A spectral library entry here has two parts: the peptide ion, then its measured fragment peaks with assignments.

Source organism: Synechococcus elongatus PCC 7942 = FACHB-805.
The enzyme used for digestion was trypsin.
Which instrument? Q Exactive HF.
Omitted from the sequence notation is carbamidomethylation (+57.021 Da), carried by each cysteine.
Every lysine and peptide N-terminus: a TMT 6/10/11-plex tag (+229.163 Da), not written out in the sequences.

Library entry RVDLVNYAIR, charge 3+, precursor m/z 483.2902
{136.076, 65}(immonium Y) {158.093, 13}(y1-NH3) {175.119, 61}(y1) {193.639, 22}(b1(2+)) {230.170, 62}(tag ion)
{248.181, 62} {264.695, 27} {271.176, 9}(y2-NH3) {271.702, 9} {285.700, 10}
{288.203, 9}(y2) {300.687, 100}(b3(2+)) {353.234, 42} {359.240, 9}(y3) {367.231, 22}
{369.245, 10} {376.276, 25} {409.776, 36} {423.773, 20} {463.785, 30}(b6(2+))
{473.292, 11} {490.318, 68} {522.304, 12}(y4) {531.316, 9} {537.829, 10}
{545.316, 10}(b7(2+)) {553.366, 35} {583.340, 31}(b3-NH3) {600.861, 11} {603.403, 30}
{636.346, 21}(y5) {646.411, 13} {696.424, 11}(b4-NH3) {705.461, 11} {716.429, 29}
{733.456, 20} {818.544, 17} {829.513, 11} {846.540, 17} {848.499, 15}(y7)
Match probability: 0.99

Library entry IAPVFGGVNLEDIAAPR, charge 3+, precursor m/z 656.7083
{120.081, 100}(immonium F) {136.076, 11} {141.102, 13}(AP-CO internal) {169.097, 16}(AP internal) {175.119, 29}(y1)
{186.124, 11}(VN-CO internal) {200.139, 17}(NL-CO internal) {205.097, 13}(FG internal) {214.119, 11}(VN internal) {228.134, 12}(NL internal)
{230.170, 48}(tag ion) {255.145, 38}(y2-NH3) {262.119, 14}(FGG internal) {272.172, 32}(y2) {315.259, 15}(a1)
{343.209, 21}(y3) {343.254, 32}(b1) {376.276, 26} {379.244, 11} {407.755, 19}
{414.246, 28}(y4) {414.291, 81}(b2) {489.360, 18} {491.826, 18} {511.344, 12}(b3)
{527.330, 52}(y5) {541.361, 20} {582.417, 24}(a4) {597.902, 11} {610.412, 99}(b4)
{642.357, 34}(y6) {662.424, 14} {726.945, 15} {757.481, 21}(b5) {771.399, 36}(y7)
{814.503, 17}(b6) {871.524, 64}(b7) {884.483, 17}(y8) {981.500, 11}(y9-NH3) {998.526, 28}(y9)
Match probability: 0.99

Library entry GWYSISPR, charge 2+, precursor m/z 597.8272
{110.072, 31} {112.087, 12}(immonium R-NH3) {115.087, 10} {120.081, 63} {136.076, 28}(immonium Y)
{158.093, 15}(y1-NH3) {159.092, 10}(immonium W) {167.093, 9} {175.119, 43}(y1) {188.160, 11}
{201.124, 12} {211.393, 14} {219.149, 10} {230.171, 100}(tag ion) {248.181, 57}
{255.145, 23}(y2-NH3) {272.172, 9}(y2) {287.192, 10}(b1) {343.214, 28} {357.211, 52}
{376.276, 57} {392.748, 18} {406.745, 17} {449.290, 18} {463.287, 16}
{470.293, 11} {491.303, 18} {536.821, 11} {560.288, 28} {620.345, 32}
{636.334, 12}(b3) {696.388, 13} {705.356, 9}(b4-H2O) {713.415, 23} {719.414, 17}
{723.367, 25}(b4) {812.483, 16} {866.482, 12} {1036.522, 11} {1037.521, 21}
Match probability: 0.99

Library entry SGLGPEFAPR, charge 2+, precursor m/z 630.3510
{110.072, 31} {112.087, 15}(immonium R-NH3) {115.087, 16} {116.071, 10} {120.081, 66}(immonium F)
{136.076, 19} {140.082, 14} {143.118, 16} {158.093, 18}(y1-NH3) {175.119, 51}(y1)
{188.160, 12} {212.140, 11} {227.103, 13}(PE internal) {230.170, 100}(tag ion) {248.181, 39}
{255.145, 66}(y2-NH3) {272.172, 30}(y2) {284.124, 10}(GPE internal) {289.207, 12}(a1) {317.202, 20}(b1)
{326.182, 12}(y3-NH3) {374.224, 20}(b2) {376.276, 16} {459.313, 20}(a3) {473.329, 13}
{487.308, 28}(b3) {490.278, 41}(y4) {544.330, 50}(b4) {624.350, 14} {742.430, 20}(a6)
{770.425, 66}(b6) {773.395, 19}(y7) {889.500, 19}(a7) {917.493, 27}(b7) {943.500, 17}(y9)
{988.531, 16}(b8) {1030.531, 20} {1101.567, 22} {1102.568, 59} {1105.576, 30}
Match probability: 0.99